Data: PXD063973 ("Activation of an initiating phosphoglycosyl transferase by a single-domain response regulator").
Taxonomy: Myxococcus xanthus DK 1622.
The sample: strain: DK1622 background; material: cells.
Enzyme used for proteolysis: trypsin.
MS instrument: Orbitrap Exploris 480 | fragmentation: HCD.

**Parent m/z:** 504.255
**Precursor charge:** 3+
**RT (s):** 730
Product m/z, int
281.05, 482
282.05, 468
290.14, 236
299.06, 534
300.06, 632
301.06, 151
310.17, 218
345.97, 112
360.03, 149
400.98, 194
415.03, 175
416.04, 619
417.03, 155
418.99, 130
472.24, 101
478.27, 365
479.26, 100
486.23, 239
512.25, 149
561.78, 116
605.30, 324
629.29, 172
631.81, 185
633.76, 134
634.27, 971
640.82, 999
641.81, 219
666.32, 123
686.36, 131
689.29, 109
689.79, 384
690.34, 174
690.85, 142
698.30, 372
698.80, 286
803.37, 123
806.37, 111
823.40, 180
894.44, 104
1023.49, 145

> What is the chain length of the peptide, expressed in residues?
14 residues.

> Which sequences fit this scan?
- MVASVEAHAHPAYK (confident)

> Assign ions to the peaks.
310.17 (y2); 478.27 (y4); 512.25 (y9^2+); 561.78 (y10^2+); 605.30 (y11^2+); 631.81 (y12-18^2+); 640.82 (y12^2+); 686.36 (y6); 806.37 (y7-17); 823.40 (y7); 894.44 (y8); 1023.49 (y9)

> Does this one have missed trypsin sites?
There are none.

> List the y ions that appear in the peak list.
y2, y4, y6, y7, y8, y9, y10, y11 and y12.

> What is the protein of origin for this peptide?
Oxidoreductase, 2-nitropropane dioxygenase family (MXAN_0483, Q1DF20), residues 243 to 256.